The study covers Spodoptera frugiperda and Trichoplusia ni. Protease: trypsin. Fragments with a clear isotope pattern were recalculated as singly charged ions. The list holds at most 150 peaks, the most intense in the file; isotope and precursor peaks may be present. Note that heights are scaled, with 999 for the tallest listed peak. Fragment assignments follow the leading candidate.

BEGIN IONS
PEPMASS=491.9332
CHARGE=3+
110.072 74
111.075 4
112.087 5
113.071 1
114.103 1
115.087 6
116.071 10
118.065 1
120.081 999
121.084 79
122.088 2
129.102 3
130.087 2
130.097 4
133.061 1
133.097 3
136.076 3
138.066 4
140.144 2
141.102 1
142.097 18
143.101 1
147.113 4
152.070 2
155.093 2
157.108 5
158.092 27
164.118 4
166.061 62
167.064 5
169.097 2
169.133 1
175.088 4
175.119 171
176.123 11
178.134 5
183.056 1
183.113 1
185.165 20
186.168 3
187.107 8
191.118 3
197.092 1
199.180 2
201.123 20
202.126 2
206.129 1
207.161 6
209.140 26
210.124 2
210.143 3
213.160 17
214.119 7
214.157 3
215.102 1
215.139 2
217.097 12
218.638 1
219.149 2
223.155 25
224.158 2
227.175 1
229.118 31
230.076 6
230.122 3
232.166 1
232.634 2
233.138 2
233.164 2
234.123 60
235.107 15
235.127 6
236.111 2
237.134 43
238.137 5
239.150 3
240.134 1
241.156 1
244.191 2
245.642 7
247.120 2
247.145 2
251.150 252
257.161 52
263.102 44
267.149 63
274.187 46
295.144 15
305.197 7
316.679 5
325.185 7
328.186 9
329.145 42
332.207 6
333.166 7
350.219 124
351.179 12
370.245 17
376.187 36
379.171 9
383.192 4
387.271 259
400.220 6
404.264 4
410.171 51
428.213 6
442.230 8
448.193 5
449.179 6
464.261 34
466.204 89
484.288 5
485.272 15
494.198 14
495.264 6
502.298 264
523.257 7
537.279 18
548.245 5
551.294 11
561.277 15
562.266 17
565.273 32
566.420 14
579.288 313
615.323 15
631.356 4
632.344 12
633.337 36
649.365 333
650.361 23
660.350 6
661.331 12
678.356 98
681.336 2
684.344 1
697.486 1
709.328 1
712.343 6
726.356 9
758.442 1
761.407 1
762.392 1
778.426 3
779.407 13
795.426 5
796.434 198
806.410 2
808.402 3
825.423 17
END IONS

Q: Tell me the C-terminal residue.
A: R (arginine).

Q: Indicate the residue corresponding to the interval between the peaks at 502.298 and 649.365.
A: Taking the difference yields 147.067, in agreement with phenylalanine (F), residue mass 147.068.

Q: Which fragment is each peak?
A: 175.119 (y1), 274.187 (y2), 387.271 (y3), 502.298 (y4), 649.365 (y5), 325.185 (y5 2+), 796.434 (y6), 251.150 (b2), 350.219 (b3), 464.261 (b4), 232.634 (b4 2+), 579.288 (b5), 678.356 (b6), 825.423 (b7), 157.108 (y1-H2O), 158.092 (y1-NH3), 257.161 (y2-NH3), 370.245 (y3-NH3), 484.288 (y4-H2O), 485.272 (y4-NH3), 631.356 (y5-H2O), 632.344 (y5-NH3), 778.426 (y6-H2O), 779.407 (y6-NH3), 332.207 (b3-H2O), 561.277 (b5-H2O), 562.266 (b5-NH3), 660.350 (b6-H2O), 661.331 (b6-NH3), 808.402 (b7-NH3), 223.155 (a2), 551.294 (a5), 650.361 (a6), 185.165 (LV-CO internal), 187.107 (DV-CO internal), 201.123 (DL-CO internal), 209.140 (HV-CO internal), 213.160 (LV internal), 214.119 (VN internal), 215.102 (DV internal), 219.149 (VF-CO internal), 229.118 (DL internal), 230.076 (ND internal), 235.107 (FD-CO internal), 237.134 (HV internal), 247.145 (VF internal), 263.102 (FD internal), 267.149 (FF-CO internal), 295.144 (FF internal), 328.186 (DLV internal), 329.145 (VND internal), 351.179 (HVN internal), 376.187 (FDL internal), 410.171 (FFD internal), 428.213 (VNDV internal), 466.204 (HVND internal), 523.257 (FFDL internal), 110.072 (H immonium), 112.087 (R-NH3 immonium), 120.081 (F immonium), 111.075 (H immonium iso1), 121.084 (F immonium iso1), 122.088 (F immonium iso2), 176.123 (y1 iso1), 186.168 (LV-CO internal iso1), 202.126 (DL-CO internal iso1), 210.143 (HV-CO internal iso1), 224.158 (a2 iso1), 230.122 (DL internal iso1), 236.111 (FD-CO internal iso1), 238.137 (HV internal iso1)

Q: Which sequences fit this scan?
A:
- IHVNDVFFDLVR [0.99]

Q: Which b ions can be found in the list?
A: b2, b3, b4, b5, b6 and b7.

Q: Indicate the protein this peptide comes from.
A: small monomeric GTPase (LOC118269644, A0A2H1X0W0, Spodoptera frugiperda), residues 151 to 162; number of other genes with the same peptide: 1.